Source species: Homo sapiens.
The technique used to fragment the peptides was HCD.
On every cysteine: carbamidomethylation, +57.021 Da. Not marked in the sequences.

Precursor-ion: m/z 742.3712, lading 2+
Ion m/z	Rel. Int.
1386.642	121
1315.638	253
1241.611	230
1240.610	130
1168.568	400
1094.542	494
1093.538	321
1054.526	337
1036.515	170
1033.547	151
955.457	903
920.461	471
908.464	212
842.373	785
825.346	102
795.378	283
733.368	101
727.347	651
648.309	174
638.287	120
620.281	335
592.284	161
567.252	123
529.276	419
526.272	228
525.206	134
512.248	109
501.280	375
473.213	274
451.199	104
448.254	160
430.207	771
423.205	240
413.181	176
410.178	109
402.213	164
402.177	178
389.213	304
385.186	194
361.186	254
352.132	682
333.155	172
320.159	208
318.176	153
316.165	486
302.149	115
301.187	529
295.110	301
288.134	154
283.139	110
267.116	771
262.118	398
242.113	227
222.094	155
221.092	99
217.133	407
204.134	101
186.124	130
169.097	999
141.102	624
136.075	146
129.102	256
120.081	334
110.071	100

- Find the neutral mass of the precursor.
  Result 1482.728 Da; calc: (m/z − 1.00728) × 2.

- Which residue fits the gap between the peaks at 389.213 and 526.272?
  The spacing of 137.059 matches histidine (H), whose residue mass is 137.059.

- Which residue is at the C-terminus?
  K, that is, lysine.

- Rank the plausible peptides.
  1. PAFNVIN[+0.9840]GGSHAGNK (firm, 98%)

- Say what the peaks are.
  110.071 -> immonium H, 120.081 -> immonium F, 129.102 -> y1-H2O, 141.102 -> a2, 169.097 -> b2, 262.118 -> int FN, 316.165 -> b3, 318.176 -> y3, 333.155 -> int AFN, 361.186 -> int FNV, 389.213 -> y4, 402.213 -> a4, 413.181 -> b4-NH3, 430.207 -> b4, 501.280 -> a5, 512.248 -> b5-NH3, 526.272 -> y5, 529.276 -> b5, 727.347 -> y8, 733.368 -> precursor-H2O++, 825.346 -> y9-NH3, 842.373 -> y9, 955.457 -> y10, 1036.515 -> y11-H2O, 1054.526 -> y11, 1168.568 -> y12, 1315.638 -> y13

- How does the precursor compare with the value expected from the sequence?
  We calculate m/z 742.3680, so the error is +4.2 ppm.